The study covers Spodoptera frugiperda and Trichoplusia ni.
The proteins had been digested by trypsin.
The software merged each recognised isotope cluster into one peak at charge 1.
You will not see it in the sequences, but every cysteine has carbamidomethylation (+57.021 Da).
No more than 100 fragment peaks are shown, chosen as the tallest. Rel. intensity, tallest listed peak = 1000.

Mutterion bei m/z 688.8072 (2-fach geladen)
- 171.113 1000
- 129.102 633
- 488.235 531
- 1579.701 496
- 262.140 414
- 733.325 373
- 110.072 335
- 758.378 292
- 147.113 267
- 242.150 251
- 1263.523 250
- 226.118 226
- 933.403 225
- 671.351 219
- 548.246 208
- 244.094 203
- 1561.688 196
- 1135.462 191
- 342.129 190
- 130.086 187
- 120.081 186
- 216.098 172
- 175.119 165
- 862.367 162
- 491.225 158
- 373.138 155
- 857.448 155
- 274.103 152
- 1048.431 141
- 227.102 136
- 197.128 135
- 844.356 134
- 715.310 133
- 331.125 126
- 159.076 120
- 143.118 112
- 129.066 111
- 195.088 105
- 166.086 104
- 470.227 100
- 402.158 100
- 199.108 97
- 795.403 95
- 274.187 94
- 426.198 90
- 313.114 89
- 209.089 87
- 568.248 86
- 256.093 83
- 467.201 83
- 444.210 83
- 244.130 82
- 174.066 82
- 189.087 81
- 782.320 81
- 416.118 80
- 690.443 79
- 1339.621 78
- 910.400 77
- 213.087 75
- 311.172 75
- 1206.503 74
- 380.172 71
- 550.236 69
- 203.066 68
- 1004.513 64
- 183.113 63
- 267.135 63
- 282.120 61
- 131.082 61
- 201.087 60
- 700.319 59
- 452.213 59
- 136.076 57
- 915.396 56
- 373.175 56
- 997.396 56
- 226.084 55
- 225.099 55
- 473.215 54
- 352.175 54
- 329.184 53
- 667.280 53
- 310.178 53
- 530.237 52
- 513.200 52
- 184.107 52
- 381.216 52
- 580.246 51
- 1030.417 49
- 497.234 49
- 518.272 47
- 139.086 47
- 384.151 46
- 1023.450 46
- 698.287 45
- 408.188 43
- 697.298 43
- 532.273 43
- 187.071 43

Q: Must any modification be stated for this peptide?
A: No, there is none to report.

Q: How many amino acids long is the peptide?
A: The peptide is 14 residues long.

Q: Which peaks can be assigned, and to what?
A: y1 +F = 166.086 | y2 +T = 267.135 | y4 +HS = 491.225 | y5 +G = 548.246 | y7 +GQ = 733.325 | y8 +E = 862.367 | y9 +A = 933.403 | y10 +D = 1048.431 | y11 +S = 1135.462 | y12 +A = 1206.503 | y13 +G = 1263.523 | b2 +IG = 171.113 | b3 +A = 242.150 | b4 +S = 329.184 | b5 +D = 444.210 | b11 = 1023.450 | y4-H2O = 473.215 | y5-H2O = 530.237 | y7-H2O = 715.310 | y8-H2O = 844.356 | y9-H2O = 915.396 | y10-H2O = 1030.417 | b4-H2O = 311.172 | b5-H2O = 426.198 | b6-H2O = 497.234 | a2 = 143.118 | internal GAS = 216.098 | internal ASD-H2O = 256.093 | internal ASD = 274.103 | internal GHS = 282.120 | internal GASD = 331.125 | internal DAEG = 373.138 | Imm-H = 110.072 | Imm-F = 120.081

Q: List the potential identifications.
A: IGASDAEGQGHSTF
Reliability: 99%
Other possibilities: -

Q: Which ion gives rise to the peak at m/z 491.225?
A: The signal at m/z 491.225 corresponds to y4, namely the last 4 residues (HSTF), charge 1+.